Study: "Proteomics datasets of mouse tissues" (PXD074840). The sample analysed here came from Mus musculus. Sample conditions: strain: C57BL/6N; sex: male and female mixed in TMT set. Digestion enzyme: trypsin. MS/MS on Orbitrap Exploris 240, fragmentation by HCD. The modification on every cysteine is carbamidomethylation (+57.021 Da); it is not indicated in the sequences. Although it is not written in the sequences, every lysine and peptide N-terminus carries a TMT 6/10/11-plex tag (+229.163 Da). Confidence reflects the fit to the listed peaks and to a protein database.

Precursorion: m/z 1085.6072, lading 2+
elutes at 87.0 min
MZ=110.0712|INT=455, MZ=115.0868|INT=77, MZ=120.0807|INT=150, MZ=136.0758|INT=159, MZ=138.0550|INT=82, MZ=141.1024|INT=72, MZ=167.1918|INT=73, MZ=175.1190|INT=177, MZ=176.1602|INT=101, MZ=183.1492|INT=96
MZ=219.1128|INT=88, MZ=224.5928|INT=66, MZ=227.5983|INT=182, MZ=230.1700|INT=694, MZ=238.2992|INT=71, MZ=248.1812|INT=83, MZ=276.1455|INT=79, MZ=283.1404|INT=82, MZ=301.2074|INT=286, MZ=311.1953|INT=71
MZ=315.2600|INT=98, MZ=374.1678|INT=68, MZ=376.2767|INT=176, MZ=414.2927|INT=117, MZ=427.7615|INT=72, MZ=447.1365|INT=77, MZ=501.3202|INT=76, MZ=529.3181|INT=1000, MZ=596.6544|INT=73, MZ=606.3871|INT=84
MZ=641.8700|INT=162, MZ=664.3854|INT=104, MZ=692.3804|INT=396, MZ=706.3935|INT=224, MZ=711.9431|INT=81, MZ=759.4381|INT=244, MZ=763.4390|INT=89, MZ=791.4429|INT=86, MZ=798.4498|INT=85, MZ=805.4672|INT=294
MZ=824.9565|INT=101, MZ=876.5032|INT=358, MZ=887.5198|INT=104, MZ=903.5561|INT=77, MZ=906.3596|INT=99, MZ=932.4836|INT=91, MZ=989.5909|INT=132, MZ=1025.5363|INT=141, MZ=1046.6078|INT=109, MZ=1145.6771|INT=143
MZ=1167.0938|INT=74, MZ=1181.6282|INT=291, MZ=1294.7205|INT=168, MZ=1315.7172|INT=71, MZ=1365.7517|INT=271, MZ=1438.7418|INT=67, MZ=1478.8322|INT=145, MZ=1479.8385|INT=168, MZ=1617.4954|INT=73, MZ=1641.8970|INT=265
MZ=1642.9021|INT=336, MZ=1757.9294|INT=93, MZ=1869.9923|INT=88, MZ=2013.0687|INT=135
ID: ALDYLAIGVHELAAISER [99%]
Modified residues: only the fixed ones
Chemical formula: C95[13C]4H161N24[15N]O29
Theoretical neutral mass: 2169.1997 Da
Mass error: +0.1 ppm
Share of listed intensity explained: 69%
Cleavages seen: 13 of 17
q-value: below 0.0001
Protein: Histidine ammonia-lyase (Hal, P35492)
Location: 452-469
What each peak is: 110.0712 (imm. H) | 136.0758 (imm. Y) | 175.1190 (y1) | 230.1700 (tag ion) | 301.2074 (b1) | 374.1678 (y3-NH3) | 414.2927 (b2) | 501.3202 (a3) | 529.3181 (b3) | 641.8700 (b10++) | 664.3854 (a4) | 692.3804 (b4) | 706.3935 (b11++) | 759.4381 (y7) | 798.4498 (b13++) | 805.4672 (b5) | 876.5032 (b6) | 989.5909 (b7) | 1025.5363 (y9) | 1046.6078 (b8) | 1145.6771 (b9) | 1181.6282 (y11) | 1294.7205 (y12) | 1365.7517 (y13) | 1478.8322 (y14) | 1479.8385 (y14 isotope) | 1641.8970 (y15) | 1642.9021 (y15 isotope) | 1869.9923 (y17)